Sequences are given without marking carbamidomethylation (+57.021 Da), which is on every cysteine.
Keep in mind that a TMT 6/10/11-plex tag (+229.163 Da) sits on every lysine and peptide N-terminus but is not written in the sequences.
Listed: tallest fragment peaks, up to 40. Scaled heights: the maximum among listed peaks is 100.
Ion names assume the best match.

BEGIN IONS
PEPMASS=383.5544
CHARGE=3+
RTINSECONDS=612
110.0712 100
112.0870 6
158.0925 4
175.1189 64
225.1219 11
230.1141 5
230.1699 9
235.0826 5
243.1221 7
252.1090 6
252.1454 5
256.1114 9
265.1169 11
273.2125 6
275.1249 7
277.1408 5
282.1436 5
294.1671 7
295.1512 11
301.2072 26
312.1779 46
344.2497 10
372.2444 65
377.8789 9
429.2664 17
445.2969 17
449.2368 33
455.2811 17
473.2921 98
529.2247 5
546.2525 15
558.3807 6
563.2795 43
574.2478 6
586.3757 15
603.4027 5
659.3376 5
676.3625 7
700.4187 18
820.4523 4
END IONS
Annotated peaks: 175.1189 is y1 +R, 312.1779 is y2 +H, 449.2368 is y3 +H, 225.1219 is y3++, 563.2795 is y4 +N, 282.1436 is y4++, 676.3625 is y5 +I, 301.2072 is b1 +A, 372.2444 is b2 +A, 473.2921 is b3 +T, 586.3757 is b4 +I, 700.4187 is b5 +N, 158.0925 is y1-NH3, 294.1671 is y2-H2O, 295.1512 is y2-NH3, 546.2525 is y4-NH3, 659.3376 is y5-NH3, 455.2811 is b3-H2O, 820.4523 is b6-NH3, 273.2125 is a1, 344.2497 is a2, 445.2969 is a3, 558.3807 is a4, 377.8789 is precursor-NH3+++, 252.1090 is internal NH, 275.1249 is internal HH, 110.0712 is Imm-H, 112.0870 is Imm-R-NH3, 230.1699 is intact tag
Match: AATINHHR
Match probability: 99%
PTMs: only the fixed ones | Elemental formula: C46[13C]4H82N17[15N]O13 | Bond coverage: 7 of 7 | Species: Mus musculus | Order not shown by the fragments: none

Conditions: The sample under study is from Mus musculus. The proteins were cleaved with trypsin. Acquired on Orbitrap Exploris 240 with HCD.